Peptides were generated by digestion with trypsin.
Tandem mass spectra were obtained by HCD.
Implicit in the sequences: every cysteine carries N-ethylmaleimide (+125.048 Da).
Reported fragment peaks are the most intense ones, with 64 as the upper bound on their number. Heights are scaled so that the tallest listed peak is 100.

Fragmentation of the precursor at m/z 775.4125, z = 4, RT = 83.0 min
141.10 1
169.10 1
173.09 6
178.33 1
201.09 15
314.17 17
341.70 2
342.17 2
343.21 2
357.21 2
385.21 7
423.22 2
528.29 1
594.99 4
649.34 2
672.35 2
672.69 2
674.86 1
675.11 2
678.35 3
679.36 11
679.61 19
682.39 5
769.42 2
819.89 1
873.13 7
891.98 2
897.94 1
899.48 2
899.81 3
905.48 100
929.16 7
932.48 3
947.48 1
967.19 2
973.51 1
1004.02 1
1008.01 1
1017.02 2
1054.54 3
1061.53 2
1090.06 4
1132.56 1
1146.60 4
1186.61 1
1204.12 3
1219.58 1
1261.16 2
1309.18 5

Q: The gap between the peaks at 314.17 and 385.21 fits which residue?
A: The peaks are 71.04 apart, matching alanine (A) with residue mass 71.04.

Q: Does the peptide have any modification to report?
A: None to report.

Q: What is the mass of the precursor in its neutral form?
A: The calculation (m/z − 1.00728) × 4 returns 3097.621 Da.

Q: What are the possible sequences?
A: AELAPPIDLATLVRPAHNSAEYSPLEAPR, very strong, 99%

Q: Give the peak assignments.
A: y3+ = 343.21, y6+ = 682.39, y6++ = 341.70, y7+ = 769.42, y8+ = 932.48, y9+ = 1061.53, y10+ = 1132.56, y11+ = 1219.58, y15++ = 819.89, y16++ = 897.94, y17++ = 947.48, y18++ = 1004.02, y19++ = 1054.54, y20++ = 1090.06, y21++ = 1146.60, y22++ = 1204.12, y24++ = 1309.18, y24+++ = 873.13, y25+++ = 905.48, y26+++ = 929.16, b2+ = 201.09, b3+ = 314.17, b4+ = 385.21, a2+ = 173.09, a4+ = 357.21, int(AP-CO) = 141.10, int(AP) = 169.10, int(PPID) = 423.22

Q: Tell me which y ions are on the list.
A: y3, y6, y7, y8, y9, y10, y11, y15, y16, y17, y18, y19, y20, y21, y22, y24, y25 and y26.

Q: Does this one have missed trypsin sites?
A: Missed cleavages: none.

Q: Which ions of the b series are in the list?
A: b2, b3 and b4.

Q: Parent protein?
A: RHTO0S08e03554g1_1 (RHTO0S_08e03554g, A0A061B6W8, Rhodotorula toruloides), residues 79 to 107 (other genes whose proteins hold it: 1).